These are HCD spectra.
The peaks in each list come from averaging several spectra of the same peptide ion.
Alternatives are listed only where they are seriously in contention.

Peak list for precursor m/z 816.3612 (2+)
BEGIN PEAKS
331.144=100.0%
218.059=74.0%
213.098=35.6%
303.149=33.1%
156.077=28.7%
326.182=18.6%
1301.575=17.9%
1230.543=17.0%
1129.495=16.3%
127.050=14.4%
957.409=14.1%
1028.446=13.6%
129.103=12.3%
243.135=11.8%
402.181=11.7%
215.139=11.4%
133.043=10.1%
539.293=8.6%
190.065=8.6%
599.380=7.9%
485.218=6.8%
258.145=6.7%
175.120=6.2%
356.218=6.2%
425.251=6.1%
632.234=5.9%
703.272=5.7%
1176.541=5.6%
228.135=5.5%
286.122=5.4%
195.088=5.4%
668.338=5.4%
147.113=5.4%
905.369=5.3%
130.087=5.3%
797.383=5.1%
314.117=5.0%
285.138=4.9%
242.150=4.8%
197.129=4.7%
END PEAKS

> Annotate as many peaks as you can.
156.077 -> y1 +H | 213.098 -> y2 +G | 326.182 -> y3 +I | 425.251 -> y4 +V | 539.293 -> y5 +N | 668.338 -> y6 +E | 797.383 -> y7 +E | 957.409 -> y8 +C[Carbamidomethyl] | 1028.446 -> y9 +A | 1129.495 -> y10 +T | 1230.543 -> y11 +T | 1301.575 -> y12 +A | 218.059 -> b2 +C[Carbamidomethyl]G | 331.144 -> b3 +I | 402.181 -> b4 +A | 195.088 -> y2-H2O | 485.218 -> b5-H2O | 133.043 -> a1 | 190.065 -> a2 | 303.149 -> a3 | 242.150 -> internal-GIA

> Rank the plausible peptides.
{"C[Carbamidomethyl]GIATTAC[Carbamidomethyl]EENVIGH": "secure"}

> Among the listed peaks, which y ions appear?
y1, y2, y3, y4, y5, y6, y7, y8, y9, y10, y11 and y12.

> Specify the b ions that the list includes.
b2, b3 and b4.